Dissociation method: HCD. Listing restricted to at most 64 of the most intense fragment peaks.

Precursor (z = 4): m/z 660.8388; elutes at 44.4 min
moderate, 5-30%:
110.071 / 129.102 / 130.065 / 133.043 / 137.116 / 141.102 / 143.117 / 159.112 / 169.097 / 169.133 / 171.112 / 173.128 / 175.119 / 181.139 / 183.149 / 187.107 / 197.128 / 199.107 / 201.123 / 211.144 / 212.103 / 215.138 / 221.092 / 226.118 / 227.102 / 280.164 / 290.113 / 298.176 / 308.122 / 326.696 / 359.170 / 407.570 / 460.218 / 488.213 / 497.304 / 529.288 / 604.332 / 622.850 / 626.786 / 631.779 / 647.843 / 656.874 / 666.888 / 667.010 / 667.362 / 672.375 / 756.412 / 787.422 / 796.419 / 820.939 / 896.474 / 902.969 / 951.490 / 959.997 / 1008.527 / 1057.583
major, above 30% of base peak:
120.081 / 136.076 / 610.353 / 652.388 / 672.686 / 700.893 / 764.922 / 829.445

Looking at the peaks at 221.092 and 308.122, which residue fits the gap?
The gap comes to 87.030. The residue that fits is serine (S), residue mass 87.032.

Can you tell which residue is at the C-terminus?
Arginine (R)

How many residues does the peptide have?
Peptide length = 23 residues.

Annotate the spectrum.
y1 175.119
y10++ 622.850
y11++ 672.375
y12++ 700.893
y13++ 764.922
y14++ 829.445
y15++ 902.969
y16++ 959.997
y17++ 1008.527
y17+++ 672.686
b2 221.092
b3 308.122
y13-NH3++ 756.412
y14-NH3++ 820.939
y16-NH3++ 951.490
b3-H2O 290.113
b5-H2O 460.218
internal VA-CO 143.117
internal SV-CO 159.112
internal SV-H2O 169.097
internal VA 171.112
internal SV 187.107
internal PN 212.103
internal FPN 359.170
internal PNFE 488.213
imm. F 120.081
imm. C(cam) 133.043
imm. Y 136.076

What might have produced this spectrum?
YGSVAFPNFEQGVAC(+57.02)LREIAKQR (0.99)

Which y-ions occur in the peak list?
y1, y10, y11, y12, y13, y14, y15, y16 and y17.

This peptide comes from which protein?
Alkyldihydroxyacetonephosphate synthase, peroxisomal (AGPS, O00116), residues 390 to 412.

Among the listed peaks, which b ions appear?
b2 and b3.